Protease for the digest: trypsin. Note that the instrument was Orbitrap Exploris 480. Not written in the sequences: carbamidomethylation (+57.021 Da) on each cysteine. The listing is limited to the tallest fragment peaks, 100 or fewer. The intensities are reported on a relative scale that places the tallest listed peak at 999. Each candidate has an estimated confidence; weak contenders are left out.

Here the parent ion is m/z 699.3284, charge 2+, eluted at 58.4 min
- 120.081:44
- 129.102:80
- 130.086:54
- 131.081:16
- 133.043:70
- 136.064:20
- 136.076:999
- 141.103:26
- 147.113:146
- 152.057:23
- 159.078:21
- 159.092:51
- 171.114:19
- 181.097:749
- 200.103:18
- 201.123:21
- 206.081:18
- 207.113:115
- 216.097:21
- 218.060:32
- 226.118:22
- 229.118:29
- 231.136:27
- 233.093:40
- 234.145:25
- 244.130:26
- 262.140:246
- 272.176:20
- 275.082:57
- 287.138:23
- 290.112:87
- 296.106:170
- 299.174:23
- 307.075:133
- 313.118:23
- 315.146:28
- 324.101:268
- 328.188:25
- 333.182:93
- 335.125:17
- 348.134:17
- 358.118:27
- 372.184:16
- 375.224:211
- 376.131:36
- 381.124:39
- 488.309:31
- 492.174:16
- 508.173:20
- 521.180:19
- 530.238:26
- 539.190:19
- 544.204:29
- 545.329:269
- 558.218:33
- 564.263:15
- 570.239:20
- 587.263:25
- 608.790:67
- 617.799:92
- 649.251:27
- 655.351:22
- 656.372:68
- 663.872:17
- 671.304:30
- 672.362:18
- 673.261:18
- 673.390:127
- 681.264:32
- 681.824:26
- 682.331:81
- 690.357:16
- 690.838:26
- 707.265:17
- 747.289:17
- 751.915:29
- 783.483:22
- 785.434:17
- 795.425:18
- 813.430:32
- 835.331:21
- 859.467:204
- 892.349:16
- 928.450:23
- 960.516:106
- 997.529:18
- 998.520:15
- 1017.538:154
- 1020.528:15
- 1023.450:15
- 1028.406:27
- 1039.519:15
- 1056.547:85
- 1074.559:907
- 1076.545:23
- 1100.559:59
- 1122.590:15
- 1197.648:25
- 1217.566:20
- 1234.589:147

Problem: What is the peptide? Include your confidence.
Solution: YCGGTWQGIIDK (confidence 99%)

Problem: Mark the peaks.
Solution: {"y_1": 147.113, "y_2": 262.140, "y_3": 375.224, "y_4": 488.309, "y_5": 545.329, "y_6": 673.390, "y_7": 859.467, "y_8": 960.516, "y_9": 1017.538, "y_10": 1074.559, "y_11": 1234.589, "y_11(2+)": 617.799, "b_2": 324.101, "b_3": 381.124, "b_5": 539.190, "y_1-18": 129.102, "y_1-17": 130.086, "y_2-18": 244.130, "y_10-18": 1056.547, "y_11-17": 1217.566, "y_11-18(2+)": 608.790, "b_5-18": 521.180, "b_6-18": 707.265, "b_8-18": 892.349, "a_2": 296.106, "int. GT-28": 131.081, "int. GT": 159.078, "int. GI": 171.114, "int. ID-28": 201.123, "int. GGT": 216.097, "int. CG": 218.060, "int. ID": 229.118, "int. CGG": 275.082, "int. QGI": 299.174, "int. WQ": 315.146, "int. CGGT": 376.131, "imm C(cam)": 133.043, "imm Y": 136.076, "imm W": 159.092}

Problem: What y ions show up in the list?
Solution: y1, y2, y3, y4, y5, y6, y7, y8, y9, y10 and y11.

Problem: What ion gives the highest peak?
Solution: The ion at m/z 136.076 is imm Y, corresponding to the immonium ion of tyrosine.

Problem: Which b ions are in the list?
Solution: b2, b3 and b5.